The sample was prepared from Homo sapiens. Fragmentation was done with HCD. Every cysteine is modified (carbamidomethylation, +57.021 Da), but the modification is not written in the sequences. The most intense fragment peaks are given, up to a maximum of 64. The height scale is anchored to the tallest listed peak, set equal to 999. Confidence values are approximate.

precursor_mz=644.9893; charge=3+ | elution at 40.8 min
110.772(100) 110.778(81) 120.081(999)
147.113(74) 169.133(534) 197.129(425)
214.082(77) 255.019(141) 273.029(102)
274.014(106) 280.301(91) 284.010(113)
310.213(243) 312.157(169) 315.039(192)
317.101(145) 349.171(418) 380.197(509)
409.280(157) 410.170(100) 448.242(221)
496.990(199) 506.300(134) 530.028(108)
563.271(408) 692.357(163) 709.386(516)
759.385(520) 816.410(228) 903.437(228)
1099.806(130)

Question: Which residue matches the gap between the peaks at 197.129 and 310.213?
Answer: Gap 113.084: leucine or isoleucine (L/I), residue mass 113.084.

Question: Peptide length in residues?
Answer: A total of 19 residues.

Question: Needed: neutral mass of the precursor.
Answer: 1931.946 Da [(m/z − 1.00728) × 3].

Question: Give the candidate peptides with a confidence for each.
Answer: PVLVNGEFSSSGPVN[+0.9840]VSDK
Conf.: 0.99

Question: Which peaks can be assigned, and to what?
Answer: 120.081 = imm. F; 147.113 = y1; 169.133 = a2; 197.129 = b2; 310.213 = b3; 312.157 = internal-PVN[+0.9840]; 349.171 = y3; 380.197 = y7(2+); 409.280 = b4; 448.242 = y4; 506.300 = b5-NH3; 563.271 = y5; 692.357 = b7-NH3; 709.386 = b7; 759.385 = y7; 816.410 = y8; 903.437 = y9

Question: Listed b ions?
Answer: b2, b3, b4 and b7.

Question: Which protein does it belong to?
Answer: C4b-binding protein beta chain (C4BPB, P20851), residues 84 to 102.

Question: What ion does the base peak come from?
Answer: The peak at m/z 120.081 is imm. F: the immonium ion of phenylalanine.

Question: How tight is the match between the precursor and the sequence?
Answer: The theoretical m/z is 644.9898, which gives an error of -0.8 ppm.